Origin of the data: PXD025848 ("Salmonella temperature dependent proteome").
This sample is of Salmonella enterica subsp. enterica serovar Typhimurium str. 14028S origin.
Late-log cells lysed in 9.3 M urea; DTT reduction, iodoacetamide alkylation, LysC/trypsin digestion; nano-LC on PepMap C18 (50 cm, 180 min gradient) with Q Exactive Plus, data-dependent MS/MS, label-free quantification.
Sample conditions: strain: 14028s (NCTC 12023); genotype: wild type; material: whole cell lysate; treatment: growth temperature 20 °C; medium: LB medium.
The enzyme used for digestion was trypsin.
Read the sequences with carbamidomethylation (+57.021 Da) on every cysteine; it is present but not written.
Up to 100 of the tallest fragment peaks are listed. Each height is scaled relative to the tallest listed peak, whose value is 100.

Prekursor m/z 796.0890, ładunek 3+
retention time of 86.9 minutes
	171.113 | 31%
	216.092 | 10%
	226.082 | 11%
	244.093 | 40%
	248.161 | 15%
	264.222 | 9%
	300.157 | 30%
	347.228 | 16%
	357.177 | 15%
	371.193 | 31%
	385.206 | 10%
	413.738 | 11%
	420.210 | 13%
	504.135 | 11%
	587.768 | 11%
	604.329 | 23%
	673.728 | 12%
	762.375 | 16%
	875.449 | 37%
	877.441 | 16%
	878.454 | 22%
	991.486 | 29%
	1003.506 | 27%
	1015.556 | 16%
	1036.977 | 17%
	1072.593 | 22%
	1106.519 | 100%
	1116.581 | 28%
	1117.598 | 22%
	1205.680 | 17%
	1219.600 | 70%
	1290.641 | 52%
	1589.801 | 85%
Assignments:
| m/z | ion |
|---|---|
| 420.210 | y4 |
| 875.449 | y8 |
| 1003.506 | y9 |
| 1116.581 | y10 |
| 1015.556 | y18++ |
| 244.093 | b2 |
| 357.177 | b3 |
| 226.082 | b2-H2O |
Match: NELAEKEKNLTLQLNEVASDK 90%
PTMs: none | Elemental formula: C101H172N28O38 | Monoisotopic mass: 2385.2387 Da | Precursor error: +2.7 ppm | Share of listed intensity explained: 21% | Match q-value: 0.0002
Likely interfering peptide: AVEALDNCIEQVTK [z=2] - b2 171.113, y2 248.161, b3 300.157, y3 347.228, b4 371.193, y5 604.329, y7 877.441, y8 991.486, y9 1106.519, y10 1219.600, y11 1290.641